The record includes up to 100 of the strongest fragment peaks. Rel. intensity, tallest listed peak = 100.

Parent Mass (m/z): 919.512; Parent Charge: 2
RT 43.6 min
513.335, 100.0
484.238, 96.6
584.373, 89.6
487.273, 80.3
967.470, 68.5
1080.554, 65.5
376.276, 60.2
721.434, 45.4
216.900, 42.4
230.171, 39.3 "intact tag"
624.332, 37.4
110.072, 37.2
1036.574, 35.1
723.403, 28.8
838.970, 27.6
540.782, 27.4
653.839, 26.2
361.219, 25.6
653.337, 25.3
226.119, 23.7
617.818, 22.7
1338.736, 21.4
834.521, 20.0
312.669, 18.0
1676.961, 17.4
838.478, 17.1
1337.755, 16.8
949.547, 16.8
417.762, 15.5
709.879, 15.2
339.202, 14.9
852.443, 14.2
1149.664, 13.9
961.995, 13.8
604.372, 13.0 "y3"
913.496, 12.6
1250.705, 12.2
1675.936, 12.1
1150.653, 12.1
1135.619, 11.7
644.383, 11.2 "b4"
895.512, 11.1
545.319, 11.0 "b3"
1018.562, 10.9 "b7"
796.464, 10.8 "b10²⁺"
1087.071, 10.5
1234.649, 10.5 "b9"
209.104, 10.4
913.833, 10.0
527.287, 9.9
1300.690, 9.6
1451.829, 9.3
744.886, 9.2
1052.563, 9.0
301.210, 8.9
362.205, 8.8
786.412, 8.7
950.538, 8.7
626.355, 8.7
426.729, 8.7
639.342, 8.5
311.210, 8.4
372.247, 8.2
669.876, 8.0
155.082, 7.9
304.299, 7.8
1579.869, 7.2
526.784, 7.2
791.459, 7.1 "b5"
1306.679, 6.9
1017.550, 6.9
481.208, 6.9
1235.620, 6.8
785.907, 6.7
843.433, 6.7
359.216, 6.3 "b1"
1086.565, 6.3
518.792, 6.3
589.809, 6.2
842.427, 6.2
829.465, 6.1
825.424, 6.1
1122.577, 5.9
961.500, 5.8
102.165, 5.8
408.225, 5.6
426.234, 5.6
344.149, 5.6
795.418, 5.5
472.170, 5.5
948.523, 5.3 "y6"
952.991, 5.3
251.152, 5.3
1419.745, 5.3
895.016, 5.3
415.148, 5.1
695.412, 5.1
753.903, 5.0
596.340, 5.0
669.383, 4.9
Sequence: [TMT6plex]-ESVVFVQTDK[TMT6plex]PM, 30% or something else, 70%

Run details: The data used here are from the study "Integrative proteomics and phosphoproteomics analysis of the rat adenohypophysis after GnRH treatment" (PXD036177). Material from Rattus norvegicus was analysed. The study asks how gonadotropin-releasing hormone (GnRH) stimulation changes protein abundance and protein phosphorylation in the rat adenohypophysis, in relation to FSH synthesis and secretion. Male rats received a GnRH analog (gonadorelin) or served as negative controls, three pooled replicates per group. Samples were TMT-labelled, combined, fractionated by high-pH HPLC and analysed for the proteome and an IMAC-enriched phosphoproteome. Conditions of this sample: material: adenohypophysis; multiplexed conditions: negative control and GnRH (gonadorelin) treated. Proteins were proteolysed with trypsin. Data were collected with HCD fragmentation on Q Exactive HF.